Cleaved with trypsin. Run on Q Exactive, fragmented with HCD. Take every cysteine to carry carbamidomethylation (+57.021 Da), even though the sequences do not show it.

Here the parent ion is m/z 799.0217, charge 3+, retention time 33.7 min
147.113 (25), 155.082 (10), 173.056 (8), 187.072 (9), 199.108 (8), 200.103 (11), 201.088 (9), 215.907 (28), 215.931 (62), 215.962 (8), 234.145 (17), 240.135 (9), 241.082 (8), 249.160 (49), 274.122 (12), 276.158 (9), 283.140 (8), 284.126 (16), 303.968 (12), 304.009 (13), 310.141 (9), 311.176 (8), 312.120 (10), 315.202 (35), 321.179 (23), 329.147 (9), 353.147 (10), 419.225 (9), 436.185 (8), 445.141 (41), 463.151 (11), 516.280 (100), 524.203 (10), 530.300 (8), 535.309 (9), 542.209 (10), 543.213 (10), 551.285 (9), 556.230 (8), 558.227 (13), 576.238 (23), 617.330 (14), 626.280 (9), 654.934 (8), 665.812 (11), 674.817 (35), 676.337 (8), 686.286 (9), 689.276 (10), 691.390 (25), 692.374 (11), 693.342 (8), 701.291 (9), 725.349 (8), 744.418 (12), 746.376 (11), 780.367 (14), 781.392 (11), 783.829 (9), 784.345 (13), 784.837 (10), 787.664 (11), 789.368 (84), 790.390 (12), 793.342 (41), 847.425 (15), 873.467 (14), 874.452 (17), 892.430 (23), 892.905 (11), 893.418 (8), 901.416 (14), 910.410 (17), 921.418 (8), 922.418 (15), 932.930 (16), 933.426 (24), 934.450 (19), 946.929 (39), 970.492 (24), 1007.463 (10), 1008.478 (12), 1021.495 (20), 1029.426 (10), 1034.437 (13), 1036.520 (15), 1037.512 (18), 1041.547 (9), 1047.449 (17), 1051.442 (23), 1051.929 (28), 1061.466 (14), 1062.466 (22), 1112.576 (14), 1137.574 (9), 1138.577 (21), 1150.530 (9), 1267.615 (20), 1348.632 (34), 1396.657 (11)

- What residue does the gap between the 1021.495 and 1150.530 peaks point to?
  The residue matching the gap of 129.035 is glutamate (E), residue mass 129.043.

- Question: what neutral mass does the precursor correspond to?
  Using (m/z − 1.00728) × 3, the mass is 2394.043 Da.

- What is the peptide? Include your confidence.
  1. EM[Oxidation]GEIPGESTPTESSTESSQPAK (confidence 0.99)

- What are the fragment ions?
  147.11: y1
284.13: int PGE
315.20: y3
445.14: b4-H2O
463.15: b4
530.30: y5
558.23: b5-H2O
576.24: b5
617.33: y6
626.28: y12++
665.81: y13-H2O++
674.82: y13++
725.35: y14++
746.38: y7
793.34: prec-NH3+++
847.43: y8
901.42: y18-H2O++
910.41: y18++
934.45: y9
1021.50: y10
1029.43: b10-H2O
1047.45: b10
1150.53: y11
1348.63: y13

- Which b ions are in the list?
  b4, b5 and b10.

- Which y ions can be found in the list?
  y1, y3, y5, y6, y7, y8, y9, y10, y11, y12, y13, y14 and y18.

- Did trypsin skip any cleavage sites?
  The peptide contains none.

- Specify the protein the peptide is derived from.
  Chloride channel CLIC-like protein 1 (CLCC1, Q1LZF8), residues 473 to 495.